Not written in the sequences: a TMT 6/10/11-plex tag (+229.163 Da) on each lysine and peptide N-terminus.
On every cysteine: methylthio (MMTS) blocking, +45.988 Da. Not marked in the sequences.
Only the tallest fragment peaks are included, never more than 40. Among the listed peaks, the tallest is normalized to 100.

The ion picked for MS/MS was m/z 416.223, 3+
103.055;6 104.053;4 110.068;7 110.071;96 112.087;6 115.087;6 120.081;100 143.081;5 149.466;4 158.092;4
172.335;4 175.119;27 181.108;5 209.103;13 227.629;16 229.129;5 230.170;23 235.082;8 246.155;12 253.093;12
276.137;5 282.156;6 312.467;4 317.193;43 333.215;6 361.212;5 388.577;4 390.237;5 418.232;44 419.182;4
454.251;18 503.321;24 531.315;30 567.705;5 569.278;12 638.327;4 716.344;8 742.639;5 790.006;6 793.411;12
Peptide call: MGLFDHAAR, probability 99%
Mods: only the fixed ones | Elemental formula: C52[13C]4H88N15[15N]O14S | Monoisotopic mass: 1245.6491 Da | Matched intensity: 89% | Bonds covered: 8 of 8 | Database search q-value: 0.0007 | Protein's organism: Oryctolagus cuniculus | Residues whose order the peaks leave open: none
Fragment annotation: 104.053 imm M; 110.071 imm H; 112.087 imm R-NH3; 115.087 internal AA-CO; 120.081 imm F; 143.081 internal AA; 158.092 y1-NH3; 175.119 y1; 181.108 internal HA-CO; 209.103 internal HA; 227.629 y4++; 229.129 y2-NH3; 230.170 cleaved tag; 246.155 y2; 253.093 internal DH; 276.137 y5-H2O++; 317.193 y3; 333.215 a1; 361.212 b1; 390.237 a2; 418.232 b2; 454.251 y4; 503.321 a3; 531.315 b3; 569.278 y5; 716.344 y6; 793.411 b5

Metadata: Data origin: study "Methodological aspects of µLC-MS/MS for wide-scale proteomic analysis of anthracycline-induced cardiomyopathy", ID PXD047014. Origin (species): Oryctolagus cuniculus. The study tests whether microflow LC-MS/MS can replace nanoflow LC-MS/MS for deep TMT-based proteomics, applied to rabbit left ventricular myocardium from severe daunorubicin-induced cardiomyopathy. Three daunorubicin-treated and three saline control rabbits were TMT-labelled, pooled, and analysed after 1D or 2D (high-pH fractionation) separation. For digestion, trypsin was used. MS instrument: Q Exactive | fragmentation: HCD.